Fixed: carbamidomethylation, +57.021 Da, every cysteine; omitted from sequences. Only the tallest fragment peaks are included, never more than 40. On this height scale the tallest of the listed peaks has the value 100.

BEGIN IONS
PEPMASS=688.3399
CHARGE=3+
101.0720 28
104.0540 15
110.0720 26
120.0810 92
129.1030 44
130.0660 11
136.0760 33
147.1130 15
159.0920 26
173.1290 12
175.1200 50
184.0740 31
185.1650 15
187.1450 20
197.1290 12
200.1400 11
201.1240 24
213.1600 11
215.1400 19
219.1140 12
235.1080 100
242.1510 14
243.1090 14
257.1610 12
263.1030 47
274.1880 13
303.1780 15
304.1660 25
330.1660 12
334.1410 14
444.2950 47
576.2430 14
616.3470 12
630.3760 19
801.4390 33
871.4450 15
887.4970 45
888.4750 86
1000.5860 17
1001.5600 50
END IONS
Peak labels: 175.1200: y1+ +R; 274.1880: y2+ +V; 444.2950: y4+ +GI; 630.3760: y5+ +W; 801.4390: y7+ +NG; 888.4750: y8+ +S; 1001.5600: y9+ +L; 263.1030: b2+ +DF; 334.1410: b3+ +A; 576.2430: b5+ +NQ; 257.1610: y2-NH3+; 871.4450: y8-NH3+; 235.1080: a2+; 173.1290: LS-CO internal; 185.1650: IV-CO internal; 201.1240: LS internal; 213.1600: IV internal; 219.1140: FA internal; 242.1510: LQ internal; 243.1090: NQ internal; 101.0720: Q immonium; 104.0540: M immonium; 120.0810: F immonium; 159.0920: W immonium
Peptide matches:
1. DFANQMNLQLSNGWGIVR (99%)
PTMs: none | Backbone bonds with an ion: 10 of 17 | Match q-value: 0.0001 | Residues the ladder does not order: D1-F2, N4-Q5, M6-Q9, N12-G13, G15-I16

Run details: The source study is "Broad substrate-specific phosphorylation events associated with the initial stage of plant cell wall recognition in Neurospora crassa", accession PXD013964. The material is from Neurospora crassa. The sample: strain: FGSC 2489; genotype: wild type; medium: Vogel's salts, pre-grown on 2% sucrose; treatment: D-xylose; dose: 2 mM; time: 2 minute. Protein digestion was performed with trypsin. Acquired on Q Exactive.